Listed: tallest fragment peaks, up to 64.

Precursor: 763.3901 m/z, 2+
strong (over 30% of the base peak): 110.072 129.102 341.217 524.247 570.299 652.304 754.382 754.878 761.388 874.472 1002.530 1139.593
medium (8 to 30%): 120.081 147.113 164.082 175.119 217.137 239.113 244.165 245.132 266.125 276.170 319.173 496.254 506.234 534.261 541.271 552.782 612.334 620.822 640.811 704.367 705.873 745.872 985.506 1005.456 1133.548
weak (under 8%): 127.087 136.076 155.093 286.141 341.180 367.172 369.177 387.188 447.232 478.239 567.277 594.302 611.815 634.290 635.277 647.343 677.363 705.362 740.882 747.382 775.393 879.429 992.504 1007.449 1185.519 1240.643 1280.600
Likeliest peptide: N[Deamidated]GLTHQLGGLSQGSR
Chance of being right: 99%
Mods: deamidation on N1; Molecular formula: C62H104N22O23; Intensity explained: 75%; From protein: NF-kappa-B-activating protein (NKAP, Q8N5F7); Location: 54-68; Stretches of unproven order: G13-S14
Peak labels:
- 761.39: y8
- 874.47: y9
- 1002.53: y10
- 754.88: precursor-NH3²⁺
- 570.30: y11²⁺
- 652.30: b6
- 754.38: precursor-H2O²⁺
- 341.22: int LGGL
- 524.25: b5
- 1139.59: y11
- 110.07: immonium H
- 705.87: y14²⁺
- 620.82: y12²⁺
- 704.37: y7
- 506.23: b5-H2O
- 534.26: y5
- 266.13: int HQ
- 985.51: y10-NH3
- 175.12: y1
- 239.11: int TH
- 496.25: a5
- 319.17: y3
- 1240.64: y12
- 369.18: b4-H2O
- 992.50: b10
- 367.17: int THQ
- 286.14: b3
- 647.34: y6
- 634.29: b6-H2O
- 387.19: b4
- 447.23: y4
- 635.28: b6-NH3
- 611.82: y12-H2O²⁺
- 879.43: b9
- 677.36: y13²⁺
- 747.38: b7-H2O

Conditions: Species of origin: Homo sapiens. Experimental condition: run type: fraction series; strain: MHCC97H; material: cells; health: hepatocellular carcinoma; method: Q Exactive, data-dependent LC-MS/MS; fraction: fraction 5. Peptides were fragmented with HCD.